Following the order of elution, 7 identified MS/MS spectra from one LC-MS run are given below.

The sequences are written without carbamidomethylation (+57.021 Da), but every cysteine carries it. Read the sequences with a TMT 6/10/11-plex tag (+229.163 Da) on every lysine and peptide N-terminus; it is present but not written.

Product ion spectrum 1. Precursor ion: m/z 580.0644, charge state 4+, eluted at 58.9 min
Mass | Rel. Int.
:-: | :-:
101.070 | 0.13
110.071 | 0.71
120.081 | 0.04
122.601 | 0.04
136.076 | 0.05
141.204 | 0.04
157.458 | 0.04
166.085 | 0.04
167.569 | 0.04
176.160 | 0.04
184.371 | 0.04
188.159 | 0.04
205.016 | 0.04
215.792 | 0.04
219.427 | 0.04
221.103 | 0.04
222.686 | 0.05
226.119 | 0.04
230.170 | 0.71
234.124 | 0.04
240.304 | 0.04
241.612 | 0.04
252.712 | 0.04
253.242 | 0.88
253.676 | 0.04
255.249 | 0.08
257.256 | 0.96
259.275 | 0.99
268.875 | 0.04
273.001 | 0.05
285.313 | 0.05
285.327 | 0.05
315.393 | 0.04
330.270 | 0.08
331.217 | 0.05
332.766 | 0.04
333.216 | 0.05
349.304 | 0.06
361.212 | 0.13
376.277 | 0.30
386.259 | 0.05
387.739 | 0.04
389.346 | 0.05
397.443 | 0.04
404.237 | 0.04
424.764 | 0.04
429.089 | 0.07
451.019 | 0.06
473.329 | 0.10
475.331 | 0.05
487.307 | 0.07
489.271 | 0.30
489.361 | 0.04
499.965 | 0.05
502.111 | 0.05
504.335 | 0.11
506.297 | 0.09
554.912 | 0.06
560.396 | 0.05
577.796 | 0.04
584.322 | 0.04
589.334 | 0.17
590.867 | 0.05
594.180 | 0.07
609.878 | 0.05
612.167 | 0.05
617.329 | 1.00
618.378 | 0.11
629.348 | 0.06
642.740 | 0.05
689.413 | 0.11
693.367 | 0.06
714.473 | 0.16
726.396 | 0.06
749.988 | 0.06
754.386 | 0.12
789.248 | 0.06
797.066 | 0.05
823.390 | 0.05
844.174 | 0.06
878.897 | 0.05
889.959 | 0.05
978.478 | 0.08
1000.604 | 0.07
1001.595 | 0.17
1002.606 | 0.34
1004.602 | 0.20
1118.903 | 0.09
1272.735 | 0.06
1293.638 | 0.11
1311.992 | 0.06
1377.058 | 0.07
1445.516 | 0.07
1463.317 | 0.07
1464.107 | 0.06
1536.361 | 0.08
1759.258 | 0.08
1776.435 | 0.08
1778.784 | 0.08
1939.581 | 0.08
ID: MQQHIDKECANQK (99%)
Modified residues: only the fixed ones; From protein: TNF receptor-associated factor 2 (MGAL_10B080022, A0A8B6E7Q3); Residues the ladder does not order: I5-C9
Explained peaks: immonium Q 101.070, immonium H 110.071, tag ion 230.170, a1 333.216, b1 361.212, y1 376.277, y2-NH3 487.307, b2 489.271, y2 504.335, a3 589.334, b3 617.329, y3 618.378, y4 689.413, b8-NH3^2 726.396, b4 754.386

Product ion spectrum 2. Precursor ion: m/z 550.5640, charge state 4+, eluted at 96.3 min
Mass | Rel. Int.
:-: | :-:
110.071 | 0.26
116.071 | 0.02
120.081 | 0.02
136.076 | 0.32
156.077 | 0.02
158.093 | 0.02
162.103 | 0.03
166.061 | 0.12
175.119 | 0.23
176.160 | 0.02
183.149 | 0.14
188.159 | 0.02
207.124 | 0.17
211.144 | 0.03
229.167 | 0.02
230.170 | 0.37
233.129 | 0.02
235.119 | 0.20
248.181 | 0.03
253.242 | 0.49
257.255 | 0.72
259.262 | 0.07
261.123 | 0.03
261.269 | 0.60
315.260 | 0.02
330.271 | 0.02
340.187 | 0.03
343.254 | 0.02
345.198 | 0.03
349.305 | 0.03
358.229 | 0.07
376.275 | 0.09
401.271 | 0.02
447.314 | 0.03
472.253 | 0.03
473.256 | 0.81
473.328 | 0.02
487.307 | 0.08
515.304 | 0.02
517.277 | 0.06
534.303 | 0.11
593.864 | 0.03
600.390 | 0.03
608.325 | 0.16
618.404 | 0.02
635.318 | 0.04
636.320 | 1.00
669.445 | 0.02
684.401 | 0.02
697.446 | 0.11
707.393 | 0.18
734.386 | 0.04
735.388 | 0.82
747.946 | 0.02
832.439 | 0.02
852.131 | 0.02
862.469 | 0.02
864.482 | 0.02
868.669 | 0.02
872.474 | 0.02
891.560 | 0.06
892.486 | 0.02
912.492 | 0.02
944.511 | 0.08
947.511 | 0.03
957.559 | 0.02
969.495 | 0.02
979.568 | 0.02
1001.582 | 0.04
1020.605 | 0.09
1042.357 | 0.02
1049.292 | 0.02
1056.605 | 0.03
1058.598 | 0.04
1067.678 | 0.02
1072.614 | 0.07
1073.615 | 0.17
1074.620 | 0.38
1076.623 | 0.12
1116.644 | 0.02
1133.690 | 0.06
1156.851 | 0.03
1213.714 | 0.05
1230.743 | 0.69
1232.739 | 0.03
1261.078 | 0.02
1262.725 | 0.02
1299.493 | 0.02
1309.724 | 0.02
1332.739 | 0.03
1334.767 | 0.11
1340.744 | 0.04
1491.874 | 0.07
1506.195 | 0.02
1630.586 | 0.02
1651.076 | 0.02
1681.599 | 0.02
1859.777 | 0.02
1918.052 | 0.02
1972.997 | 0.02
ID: QDYVPHPIEKPYVR (99%)
Modified residues: only the fixed ones; From protein: Uncharacterized protein (MGAL_10B032242, A0A8B6H2U4); Residues the ladder does not order: P11-V13
Explained peaks: immonium H 110.071, immonium Y 136.076, y1-NH3 158.093, y1 175.119, int PI-CO 183.149, int PH-CO 207.124, int PI 211.144, tag ion 230.170, int PY-CO 233.129, int PH 235.119, int PY 261.123, int PIE 340.187, b1 358.229, b2 473.256, int EK 487.307, y4-NH3 517.277, y4 534.303, int IEK 600.390, a3 608.325, b3 636.320, y9^2 684.401, int PIEK 697.446, a4 707.393, b4 735.388, b5 832.439, y5 891.560, int PIEKPY 957.559, b6 969.495, y6 1020.605, y7 1133.690, y8-NH3 1213.714, y8 1230.743

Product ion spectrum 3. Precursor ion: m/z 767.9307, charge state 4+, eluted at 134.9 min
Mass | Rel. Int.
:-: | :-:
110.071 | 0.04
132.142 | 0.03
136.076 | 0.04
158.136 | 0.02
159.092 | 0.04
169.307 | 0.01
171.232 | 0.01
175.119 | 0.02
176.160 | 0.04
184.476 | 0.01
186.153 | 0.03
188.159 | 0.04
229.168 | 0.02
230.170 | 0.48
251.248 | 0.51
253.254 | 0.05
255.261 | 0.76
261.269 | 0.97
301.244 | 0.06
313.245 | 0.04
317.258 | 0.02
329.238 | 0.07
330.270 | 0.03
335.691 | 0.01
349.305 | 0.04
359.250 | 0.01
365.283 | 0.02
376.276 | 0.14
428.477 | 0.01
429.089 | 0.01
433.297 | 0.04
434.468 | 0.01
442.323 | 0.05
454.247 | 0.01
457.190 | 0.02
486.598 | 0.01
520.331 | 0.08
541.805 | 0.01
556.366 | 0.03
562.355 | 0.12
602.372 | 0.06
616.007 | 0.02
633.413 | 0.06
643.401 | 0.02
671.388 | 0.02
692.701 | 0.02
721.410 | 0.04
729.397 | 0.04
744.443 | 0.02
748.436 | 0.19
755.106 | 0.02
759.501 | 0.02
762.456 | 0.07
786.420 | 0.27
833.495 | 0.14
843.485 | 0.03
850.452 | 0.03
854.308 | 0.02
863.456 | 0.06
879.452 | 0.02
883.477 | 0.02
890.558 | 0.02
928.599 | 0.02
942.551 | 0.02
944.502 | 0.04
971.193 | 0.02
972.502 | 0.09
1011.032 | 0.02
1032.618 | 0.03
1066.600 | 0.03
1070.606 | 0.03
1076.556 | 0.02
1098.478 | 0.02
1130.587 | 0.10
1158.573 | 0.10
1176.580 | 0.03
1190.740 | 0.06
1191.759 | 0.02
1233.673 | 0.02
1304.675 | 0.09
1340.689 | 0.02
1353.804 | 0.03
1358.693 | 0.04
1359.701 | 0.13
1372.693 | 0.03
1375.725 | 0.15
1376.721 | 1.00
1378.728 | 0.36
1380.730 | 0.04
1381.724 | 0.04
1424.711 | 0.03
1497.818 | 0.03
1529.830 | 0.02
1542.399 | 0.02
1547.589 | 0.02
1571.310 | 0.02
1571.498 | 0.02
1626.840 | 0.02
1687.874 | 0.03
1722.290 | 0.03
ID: VINKEEDENWYKAELSGK (90%)
Modified residues: only the fixed ones; From protein: Growth factor receptor-binding protein 2 (MGAL_10B069296, A0A8B6FJI3); Residues the ladder does not order: K4-N9, Y11-K12
Explained peaks: immonium Y 136.076, immonium W 159.092, tag ion 230.170, a1 301.244, b1 329.238, y1-NH3 359.250, y1 376.276, y2 433.297, b2 442.323, y3 520.331, b3 556.366, y4 633.413, y5-H2O 744.443, y5 762.456, y6 833.495, y11-NH3^2 883.477, y8 1353.804, b9 1529.830

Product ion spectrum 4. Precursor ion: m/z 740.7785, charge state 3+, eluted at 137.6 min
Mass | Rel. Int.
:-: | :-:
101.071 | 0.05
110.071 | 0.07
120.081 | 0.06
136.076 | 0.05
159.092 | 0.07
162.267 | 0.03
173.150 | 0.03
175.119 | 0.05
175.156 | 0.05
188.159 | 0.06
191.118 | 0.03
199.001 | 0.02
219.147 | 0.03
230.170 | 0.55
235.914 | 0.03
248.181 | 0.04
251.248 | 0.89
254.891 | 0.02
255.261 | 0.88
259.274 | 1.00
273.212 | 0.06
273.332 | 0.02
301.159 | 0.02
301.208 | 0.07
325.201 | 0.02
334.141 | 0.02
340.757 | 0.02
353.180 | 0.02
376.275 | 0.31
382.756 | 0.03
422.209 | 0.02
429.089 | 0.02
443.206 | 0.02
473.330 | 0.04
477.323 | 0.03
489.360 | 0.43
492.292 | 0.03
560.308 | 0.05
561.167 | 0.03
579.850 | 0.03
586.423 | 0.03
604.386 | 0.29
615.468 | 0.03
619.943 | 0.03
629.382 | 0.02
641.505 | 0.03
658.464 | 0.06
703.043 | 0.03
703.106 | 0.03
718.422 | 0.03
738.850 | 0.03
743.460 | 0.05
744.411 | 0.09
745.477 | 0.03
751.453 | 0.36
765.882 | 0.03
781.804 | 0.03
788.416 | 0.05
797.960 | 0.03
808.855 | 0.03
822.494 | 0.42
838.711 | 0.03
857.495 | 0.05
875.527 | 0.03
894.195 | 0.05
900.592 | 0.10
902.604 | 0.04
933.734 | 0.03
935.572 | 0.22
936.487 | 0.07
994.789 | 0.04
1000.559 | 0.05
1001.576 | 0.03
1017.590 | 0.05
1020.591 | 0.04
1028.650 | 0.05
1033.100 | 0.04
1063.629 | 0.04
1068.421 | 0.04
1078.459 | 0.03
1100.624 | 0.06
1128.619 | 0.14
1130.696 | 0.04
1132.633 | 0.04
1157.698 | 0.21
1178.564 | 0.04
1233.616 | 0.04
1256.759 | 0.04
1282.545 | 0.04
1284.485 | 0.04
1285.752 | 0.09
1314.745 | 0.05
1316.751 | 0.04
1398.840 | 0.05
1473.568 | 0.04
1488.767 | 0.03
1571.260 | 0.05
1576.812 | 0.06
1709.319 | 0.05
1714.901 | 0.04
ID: AKLEQEQLAFDLK (99%)
Modified residues: only the fixed ones; Residues the ladder does not order: L3-E4
Explained peaks: immonium Q 101.071, immonium F 120.081, tag ion 230.170, a1 273.212, b1 301.208, int AFD 334.141, y1 376.275, y2 489.360, y3 604.386, b2 658.464, y4 751.453, y5 822.494, b4 900.592, y6 935.572, b5 1028.650, y7 1063.629, b6 1157.698, b7 1285.752, b8 1398.840

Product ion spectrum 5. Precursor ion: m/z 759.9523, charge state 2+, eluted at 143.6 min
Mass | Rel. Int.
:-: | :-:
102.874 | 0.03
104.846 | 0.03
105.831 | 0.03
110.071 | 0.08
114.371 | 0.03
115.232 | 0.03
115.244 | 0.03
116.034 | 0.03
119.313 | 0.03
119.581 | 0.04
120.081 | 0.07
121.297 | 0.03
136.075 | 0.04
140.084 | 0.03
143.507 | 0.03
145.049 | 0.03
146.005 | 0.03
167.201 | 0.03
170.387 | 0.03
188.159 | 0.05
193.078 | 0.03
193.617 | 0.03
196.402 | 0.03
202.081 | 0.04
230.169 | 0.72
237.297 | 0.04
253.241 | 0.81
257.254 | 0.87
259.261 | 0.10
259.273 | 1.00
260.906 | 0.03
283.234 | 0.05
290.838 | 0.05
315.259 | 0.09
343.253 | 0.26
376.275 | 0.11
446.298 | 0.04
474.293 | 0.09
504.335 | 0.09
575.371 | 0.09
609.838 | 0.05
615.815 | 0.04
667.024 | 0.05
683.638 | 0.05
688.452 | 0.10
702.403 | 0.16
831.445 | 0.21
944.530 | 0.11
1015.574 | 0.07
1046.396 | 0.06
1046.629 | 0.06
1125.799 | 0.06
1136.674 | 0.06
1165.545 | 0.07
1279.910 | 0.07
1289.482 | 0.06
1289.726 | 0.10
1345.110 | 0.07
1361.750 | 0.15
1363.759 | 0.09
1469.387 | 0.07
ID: LMVEELAQK (99%)
Modified residues: only the fixed ones; From protein: Uncharacterized protein (MGAL_10B091550, A0A8B6EZJ4); Residues the ladder does not order: V3-E4
Explained peaks: tag ion 230.169, a1 315.259, b1 343.253, y1 376.275, a2 446.298, b2 474.293, y2 504.335, y3 575.371, y4 688.452, b4 702.403, b5 831.445, b6 944.530, b7 1015.574

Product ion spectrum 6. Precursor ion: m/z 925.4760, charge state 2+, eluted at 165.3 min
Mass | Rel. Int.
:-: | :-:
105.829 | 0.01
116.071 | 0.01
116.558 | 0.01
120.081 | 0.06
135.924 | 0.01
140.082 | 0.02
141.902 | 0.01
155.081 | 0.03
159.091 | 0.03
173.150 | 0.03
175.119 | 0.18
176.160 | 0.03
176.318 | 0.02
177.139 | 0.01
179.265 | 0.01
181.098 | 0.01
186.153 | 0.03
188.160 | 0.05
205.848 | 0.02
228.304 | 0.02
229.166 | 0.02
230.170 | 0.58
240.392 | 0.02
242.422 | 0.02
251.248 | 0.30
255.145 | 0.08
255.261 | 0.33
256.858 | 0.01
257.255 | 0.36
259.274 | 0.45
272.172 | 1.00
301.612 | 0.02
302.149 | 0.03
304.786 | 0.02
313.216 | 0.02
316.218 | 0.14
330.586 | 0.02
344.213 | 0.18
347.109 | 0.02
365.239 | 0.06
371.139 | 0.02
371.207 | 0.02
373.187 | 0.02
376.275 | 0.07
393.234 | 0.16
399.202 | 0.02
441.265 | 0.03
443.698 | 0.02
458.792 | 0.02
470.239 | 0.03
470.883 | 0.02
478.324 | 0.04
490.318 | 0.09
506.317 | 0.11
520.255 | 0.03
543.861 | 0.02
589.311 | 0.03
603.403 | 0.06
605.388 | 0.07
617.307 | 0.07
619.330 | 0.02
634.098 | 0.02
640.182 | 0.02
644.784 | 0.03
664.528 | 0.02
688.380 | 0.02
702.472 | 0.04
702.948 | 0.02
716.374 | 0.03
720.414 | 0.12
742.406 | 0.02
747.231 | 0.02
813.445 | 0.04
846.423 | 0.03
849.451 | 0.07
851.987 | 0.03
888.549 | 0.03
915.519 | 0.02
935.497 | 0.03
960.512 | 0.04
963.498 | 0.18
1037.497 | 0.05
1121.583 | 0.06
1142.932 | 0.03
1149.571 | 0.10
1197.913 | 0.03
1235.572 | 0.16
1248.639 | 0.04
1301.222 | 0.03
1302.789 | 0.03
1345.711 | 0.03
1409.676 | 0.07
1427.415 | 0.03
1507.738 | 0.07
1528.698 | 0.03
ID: NPPGFAFVEFQDPR (99%)
Modified residues: only the fixed ones; From protein: Splicing factor, arginine/serine-rich 3 (MGAL_10B064556, A0A8B6HGF0); Residues the ladder does not order: P3-F5, V8-D12
Explained peaks: immonium F 120.081, y1 175.119, tag ion 230.170, y2-NH3 255.145, y2 272.172, int PGF 302.149, a1 316.218, b1 344.213, int PGFA 373.187, int PPGF 399.202, b2 441.265, int PPGFA 470.239, int PGFAF 520.255, int PPGFAF 617.307, b5 742.406, b6 813.445, b7 960.512, y8 1037.497, y12 1409.676
Likely co-fragmented peptide: YIVDENWVINK, charge 2, m/z 926.02; its peaks: y1 376.275, y2 490.318, b2 506.317, y3 603.403, b3 605.388, y4 702.472, b4 720.414, b5 849.451, y5 888.549, b6 963.498, b7 1149.571, b8 1248.639

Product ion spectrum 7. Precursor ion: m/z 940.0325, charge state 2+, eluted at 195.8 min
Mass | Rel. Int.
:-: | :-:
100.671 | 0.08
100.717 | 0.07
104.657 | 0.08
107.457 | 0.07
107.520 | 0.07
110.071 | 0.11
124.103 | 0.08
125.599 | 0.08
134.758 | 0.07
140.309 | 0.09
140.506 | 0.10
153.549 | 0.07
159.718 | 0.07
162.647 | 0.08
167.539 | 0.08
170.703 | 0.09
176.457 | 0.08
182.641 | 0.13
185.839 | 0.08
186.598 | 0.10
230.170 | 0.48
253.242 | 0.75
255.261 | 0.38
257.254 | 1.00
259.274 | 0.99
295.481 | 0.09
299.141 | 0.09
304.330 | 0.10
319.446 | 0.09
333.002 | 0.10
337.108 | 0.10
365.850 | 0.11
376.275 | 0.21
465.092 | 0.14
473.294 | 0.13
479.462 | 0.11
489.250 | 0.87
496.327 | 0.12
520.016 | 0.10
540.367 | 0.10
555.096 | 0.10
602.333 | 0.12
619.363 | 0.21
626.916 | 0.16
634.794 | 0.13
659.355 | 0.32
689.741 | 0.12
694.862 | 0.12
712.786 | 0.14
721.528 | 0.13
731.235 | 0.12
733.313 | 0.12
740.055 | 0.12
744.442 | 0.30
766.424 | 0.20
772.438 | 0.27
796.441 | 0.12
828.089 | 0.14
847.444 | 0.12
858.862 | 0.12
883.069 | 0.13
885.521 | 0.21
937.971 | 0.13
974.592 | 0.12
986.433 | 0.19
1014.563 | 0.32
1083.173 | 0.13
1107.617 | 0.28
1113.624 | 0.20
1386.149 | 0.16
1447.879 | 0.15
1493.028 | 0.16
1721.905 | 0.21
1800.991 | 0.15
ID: GSDIGILEVFAGDK (99%)
Modified residues: only the fixed ones; From protein: Uncharacterized protein (MGAL_10B032120, A0A8B6CYA5); Residues the ladder does not order: G1-D3, A11-D13
Explained peaks: tag ion 230.170, y1 376.275, y2-H2O 473.294, b3 489.250, b4 602.333, y4 619.363, b5 659.355, a6 744.442, y5 766.424, b6 772.438, b7 885.521, b8 1014.563, y8 1107.617, b9 1113.624

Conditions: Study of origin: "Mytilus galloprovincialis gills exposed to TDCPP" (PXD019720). Sample from Mytilus galloprovincialis. Experimental condition: run type: fraction series; material: gills; mixed conditions: control, solvent control (acetone) and TDCPP 10 µg/L at 7 and 28 days; extract: high pH reversed-phase peptide fraction; fraction: fraction 5. The peptides result from digestion with trypsin. The mass spectrometer used for acquisition was LTQ Orbitrap Elite.